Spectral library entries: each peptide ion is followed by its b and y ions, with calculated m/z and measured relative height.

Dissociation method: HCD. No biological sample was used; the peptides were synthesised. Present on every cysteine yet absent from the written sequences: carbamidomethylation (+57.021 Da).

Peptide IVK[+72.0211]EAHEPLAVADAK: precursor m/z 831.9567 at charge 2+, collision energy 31
218.15 (1000) [y2] 879.46 (596) [b7] 784.46 (578) [y8] 725.88 (476) [y13²⁺] 147.11 (468) [y1] 404.21 (446) [y4]
333.18 (432) [y3] 413.28 (293) [b3] 913.50 (272) [y9] 1050.56 (261) [y10] 1121.59 (230) [y11] 503.28 (219) [y5]
1160.63 (213) [b10] 750.41 (178) [b6] 574.32 (174) [y6] 775.41 (172) [y14²⁺] 542.32 (162) [b4] 1445.76 (160) [b13]
545.30 (152) [b9²⁺] 213.16 (138) [b2] 613.36 (123) [b5] 1259.70 (122) [b11] 525.78 (113) [y10²⁺] 1250.64 (85) [y12]
1450.75 (79) [y13] 1089.59 (75) [b9] 976.51 (56) [b8] 561.30 (42) [y11²⁺] 1330.74 (34) [b12] 440.23 (25) [b7²⁺]
1516.80 (24) [b14] 580.82 (23) [b10²⁺] 488.76 (18) [b8²⁺] 687.40 (12) [y7] 723.39 (7) [b13²⁺] 630.35 (2) [b11²⁺]

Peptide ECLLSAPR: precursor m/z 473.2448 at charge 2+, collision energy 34
430.24 (1000) [y4] 543.32 (808) [y5] 656.41 (647) [y6] 175.12 (240) [y1] 290.08 (226) [b2] 343.21 (159) [y3]
272.17 (158) [y5²⁺] 272.17 (158) [y2] 816.44 (36) [y7]

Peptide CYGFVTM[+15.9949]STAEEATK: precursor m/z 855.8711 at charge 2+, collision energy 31
1084.48 (1000) [y10] 381.12 (875) [b3] 1183.55 (415) [y11] 836.40 (398) [y8] 147.11 (273) [y1] 983.43 (265) [y9]
248.16 (245) [y2] 319.20 (234) [y3] 577.28 (211) [y5] 1387.64 (210) [y13] 448.24 (201) [y4] 648.32 (201) [y6]
749.37 (185) [y7] 542.74 (99) [y10²⁺] 1330.62 (69) [y12] 592.28 (48) [y11²⁺] 1550.70 (17) [y14] 627.26 (11) [b5]
375.19 (4) [y7²⁺] 1392.54 (4) [b12] 1063.42 (3) [b9]

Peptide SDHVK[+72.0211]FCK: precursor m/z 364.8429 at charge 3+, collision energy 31
340.13 (1000) [b3] 147.11 (786) [y1] 439.19 (555) [b4] 639.31 (216) [b5] 170.57 (64) [b3²⁺] 203.07 (63) [b2]
786.38 (41) [b6] 445.73 (33) [y6²⁺]

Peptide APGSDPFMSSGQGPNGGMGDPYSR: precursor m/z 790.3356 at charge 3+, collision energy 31
522.27 (1000) [y4] 694.32 (308) [y6] 939.40 (303) [y9] 175.12 (273) [y1] 882.38 (188) [y8] 575.75 (184) [y11²⁺]
262.15 (167) [y2] 428.18 (155) [b5] 169.10 (138) [b2] 672.30 (135) [b7] 825.36 (130) [y7] 890.37 (114) [b9]
604.26 (99) [y12²⁺] 1053.44 (99) [y10] 226.12 (96) [b3] 803.34 (91) [b8] 1162.48 (87) [b12] 1150.49 (67) [y11]
1207.52 (60) [y12] 527.22 (52) [y10²⁺] 1219.50 (44) [b13] 261.64 (37) [y4²⁺] 1034.42 (36) [b11] 425.21 (28) [y3]
1316.56 (26) [b14] 696.80 (22) [y14²⁺] 413.18 (20) [y7²⁺] 525.23 (15) [b6] 1566.66 (13) [y16] 1335.57 (13) [y13]
783.83 (8) [y16²⁺] 977.40 (5) [b10] 1430.60 (3) [b15]

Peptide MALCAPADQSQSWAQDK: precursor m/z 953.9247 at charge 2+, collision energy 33
1360.61 (1000) [y12] 203.08 (553) [b2] 734.35 (322) [y6] 316.17 (311) [b3] 461.24 (287) [y4] 949.44 (233) [y8]
647.31 (194) [y5] 1431.65 (185) [y13] 680.81 (156) [y12²⁺] 1192.52 (140) [y10] 1077.50 (115) [y9] 147.11 (112) [y1]
1263.56 (111) [y11] 262.14 (100) [y2] 390.20 (76) [y3] 1591.68 (75) [y14] 476.20 (73) [b4] 862.41 (72) [y7]
716.33 (41) [y13²⁺] 547.24 (35) [b5]

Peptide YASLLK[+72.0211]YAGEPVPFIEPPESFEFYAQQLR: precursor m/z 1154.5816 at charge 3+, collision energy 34
806.39 (1000) [y13²⁺] 1611.78 (702) [y13] 1514.73 (281) [y12] 1288.63 (246) [y10] 925.49 (232) [y7] 1054.53 (161) [y8]
778.42 (150) [y6] 1201.60 (143) [y9] 1168.59 (142) [b10] 1740.82 (117) [y14] 615.36 (111) [y5] 757.87 (106) [y12²⁺]
175.12 (92) [y1] 748.42 (89) [b6] 1417.67 (80) [y11] 435.22 (70) [b4] 544.32 (66) [y4] 982.52 (62) [b8]
548.31 (52) [b5] 1364.71 (51) [b12] 911.49 (50) [b7] 416.26 (49) [y3] 288.20 (36) [y2] 235.11 (36) [b2]
322.14 (20) [b3]

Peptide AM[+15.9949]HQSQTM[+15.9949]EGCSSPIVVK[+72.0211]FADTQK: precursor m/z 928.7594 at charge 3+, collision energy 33
1317.74 (1000) [y11] 909.47 (902) [y7] 709.35 (870) [y6] 1008.54 (805) [y8] 1107.60 (803) [y9] 562.28 (435) [y5]
491.25 (365) [y4] 376.22 (352) [y3] 699.29 (239) [b6] 947.37 (218) [b8] 147.11 (206) [y1] 800.34 (193) [b7]
484.20 (184) [b4] 1220.69 (178) [y10] 275.17 (158) [y2] 567.22 (150) [b10²⁺] 1491.81 (148) [y13] 1133.44 (140) [b10]
659.37 (136) [y11²⁺] 1404.77 (122) [y12] 571.23 (116) [b5] 1076.41 (115) [b9] 538.71 (98) [b9²⁺] 356.14 (79) [b3]
455.24 (49) [y7²⁺] 219.08 (47) [b2]

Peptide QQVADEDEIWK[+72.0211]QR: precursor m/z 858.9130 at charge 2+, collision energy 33
175.12 (1000) [y1] 257.12 (757) [b2] 1290.60 (591) [y9] 1361.63 (577) [y10] 689.37 (490) [y4] 931.50 (486) [y6]
1175.57 (399) [y8] 1460.70 (349) [y11] 1046.53 (313) [y7] 503.29 (210) [y3] 303.18 (133) [y2]

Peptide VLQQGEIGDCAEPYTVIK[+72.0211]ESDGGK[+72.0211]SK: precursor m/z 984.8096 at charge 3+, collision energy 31
750.36 (1000) [y7] 879.41 (850) [y8] 548.30 (843) [y5] 234.14 (842) [y2] 147.11 (787) [y1] 768.43 (753) [b7]
1079.52 (682) [y9] 341.22 (556) [b3] 596.81 (550) [y10²⁺] 1192.61 (472) [y10] 540.26 (458) [y9²⁺] 1291.67 (421) [y11]
663.33 (333) [y6] 491.28 (303) [y4] 213.16 (238) [b2] 1392.72 (226) [y12] 826.92 (161) [y14²⁺] 526.30 (155) [b5]
655.34 (130) [b6] 825.45 (124) [b8] 1555.79 (46) [y13] 1102.03 (30) [b19²⁺] 1652.84 (27) [y14] 440.21 (25) [y8²⁺]
1260.08 (21) [b23²⁺] 1006.98 (21) [y17²⁺] 469.28 (16) [b4]